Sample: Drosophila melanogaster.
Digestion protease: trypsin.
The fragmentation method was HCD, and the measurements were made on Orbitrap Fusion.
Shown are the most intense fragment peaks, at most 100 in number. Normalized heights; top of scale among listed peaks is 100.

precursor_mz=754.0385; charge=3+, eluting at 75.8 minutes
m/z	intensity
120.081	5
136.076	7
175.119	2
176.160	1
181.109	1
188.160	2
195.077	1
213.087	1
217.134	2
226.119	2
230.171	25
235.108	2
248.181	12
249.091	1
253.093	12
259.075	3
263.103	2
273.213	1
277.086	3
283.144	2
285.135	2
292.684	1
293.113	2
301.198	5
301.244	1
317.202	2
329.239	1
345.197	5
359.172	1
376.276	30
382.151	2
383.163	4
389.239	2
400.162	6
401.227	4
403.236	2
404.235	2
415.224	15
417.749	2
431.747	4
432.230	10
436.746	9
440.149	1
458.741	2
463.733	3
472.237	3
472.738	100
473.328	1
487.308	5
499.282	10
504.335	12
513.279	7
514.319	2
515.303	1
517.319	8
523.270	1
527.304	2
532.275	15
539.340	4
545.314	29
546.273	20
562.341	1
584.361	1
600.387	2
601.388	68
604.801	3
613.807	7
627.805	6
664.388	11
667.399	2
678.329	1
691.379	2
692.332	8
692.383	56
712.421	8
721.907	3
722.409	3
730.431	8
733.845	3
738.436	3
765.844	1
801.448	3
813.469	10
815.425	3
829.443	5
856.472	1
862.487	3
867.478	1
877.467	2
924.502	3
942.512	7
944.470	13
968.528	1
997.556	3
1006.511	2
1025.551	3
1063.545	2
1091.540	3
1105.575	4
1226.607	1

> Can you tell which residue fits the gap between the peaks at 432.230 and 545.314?
That is a gap of 113.084, so it matches leucine or isoleucine (L/I) (residue mass 113.084).

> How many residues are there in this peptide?
It has 14 residues.

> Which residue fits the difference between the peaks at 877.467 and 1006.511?
Delta = 129.044; match: glutamate (E) (residue mass 129.043).

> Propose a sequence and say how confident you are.
(tmt)-DSLFHDFYEM(ox)EPQK(tmt)
Probability correct: 99%

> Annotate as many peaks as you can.
immonium F (120.081), immonium Y (136.076), internal PQ (226.119), whole tag (230.171), internal DF-28 (235.108), internal EM(ox)-28 (249.091), internal HD (253.093), internal EM(ox)-18 (259.075), internal DF (263.103), internal EM(ox) (277.086), internal FH (285.135), y3-17^2+ (292.684), internal YE (293.113), y3^2+ (301.198), a1 (317.202), b1 (345.197), y1 (376.276), internal FHD (400.162), a2 (404.235), b5^2+ (415.224), b2 (432.230), internal YEM(ox) (440.149), b6-18^2+ (463.733), b6^2+ (472.738), y2-17 (487.308), y2 (504.335), a3 (517.319), b3-18 (527.304), b3 (545.314), b7^2+ (546.273), y3-17 (584.361), y3 (601.388), b8^2+ (627.805), a4 (664.388), b9^2+ (692.332), b4 (692.383), y4-18 (712.421), y4 (730.431), b10^2+ (765.844), a5 (801.448), y5-64 (813.469), b5 (829.443), y5 (877.467), y6-64 (942.512), b6 (944.470), y6 (1006.511), a7 (1063.545), b7 (1091.540), y7-64 (1105.575)

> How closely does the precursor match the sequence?
Theoretical m/z 754.0381; mass error +0.6 ppm.